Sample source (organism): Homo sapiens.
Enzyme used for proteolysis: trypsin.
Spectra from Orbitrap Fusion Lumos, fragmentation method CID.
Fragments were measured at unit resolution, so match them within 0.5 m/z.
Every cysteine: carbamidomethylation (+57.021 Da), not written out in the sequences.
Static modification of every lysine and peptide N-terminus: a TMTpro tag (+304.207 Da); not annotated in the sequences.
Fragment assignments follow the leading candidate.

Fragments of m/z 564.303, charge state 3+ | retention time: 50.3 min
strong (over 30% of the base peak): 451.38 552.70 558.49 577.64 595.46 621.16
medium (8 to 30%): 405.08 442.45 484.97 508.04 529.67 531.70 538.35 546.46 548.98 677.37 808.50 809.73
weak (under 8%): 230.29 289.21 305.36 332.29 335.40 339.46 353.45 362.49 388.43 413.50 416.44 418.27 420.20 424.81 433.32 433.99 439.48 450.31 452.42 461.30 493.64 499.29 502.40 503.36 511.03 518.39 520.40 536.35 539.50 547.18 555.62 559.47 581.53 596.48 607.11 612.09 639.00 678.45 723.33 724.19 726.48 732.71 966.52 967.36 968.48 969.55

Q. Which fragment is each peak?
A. precursor-H2O+++ = 558.49, y1 = 451.38, b7++ = 577.64, b8++ = 621.16, y3 = 595.46, y5++ = 442.45, y2 = 538.35, b4 = 808.50, b5++ = 484.97, b3 = 677.37, b6++ = 548.98, b4++ = 405.08, y6++ = 508.04, b3 13C = 678.45, b5 = 968.48, y1 13C = 452.42, y3 13C = 596.48, y2 13C = 539.50, a2 = 536.35, b5 13C = 969.55, y2-H2O = 520.40

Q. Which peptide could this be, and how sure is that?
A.
#1 CVIMCQGSK, 99%

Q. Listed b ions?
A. b3, b4, b5, b6, b7 and b8.

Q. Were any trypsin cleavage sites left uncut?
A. None were missed.

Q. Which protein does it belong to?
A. U5 small nuclear ribonucleoprotein 200 kDa helicase (SNRNP200, O75643), residues 1702 to 1710.